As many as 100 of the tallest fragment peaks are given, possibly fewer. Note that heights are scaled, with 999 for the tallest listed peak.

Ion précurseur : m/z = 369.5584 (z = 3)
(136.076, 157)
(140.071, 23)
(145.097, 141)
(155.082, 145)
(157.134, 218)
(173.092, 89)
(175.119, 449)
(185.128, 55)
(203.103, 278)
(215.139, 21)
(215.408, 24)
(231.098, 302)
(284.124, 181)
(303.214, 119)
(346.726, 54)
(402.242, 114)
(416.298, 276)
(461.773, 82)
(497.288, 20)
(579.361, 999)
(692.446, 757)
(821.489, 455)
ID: IATEIYLKR
Posterior probability: 99%
Could also be: -
Modified residues: none | Molecular formula: C51H87N13O14 | Precursor error: +3.5 ppm | Matched intensity: 95% | Observed mass: 1105.653 Da
Peak identities:
  136.076 immonium Y
  145.097 internal-AT-CO
  155.082 internal-AT-H2O
  157.134 a2
  173.092 internal-AT
  175.119 y1
  185.128 b2
  203.103 internal-TE-CO
  231.098 internal-TE
  303.214 y2
  346.726 y5++
  402.242 y6-H2O++
  416.298 y3
  461.773 y7++
  497.288 y8++
  579.361 y4
  692.446 y5
  821.489 y6

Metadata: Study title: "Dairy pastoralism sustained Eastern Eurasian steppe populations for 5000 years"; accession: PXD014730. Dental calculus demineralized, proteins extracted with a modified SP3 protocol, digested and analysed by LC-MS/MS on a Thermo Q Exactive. Proteolysis: trypsin. Data acquired on Q Exactive.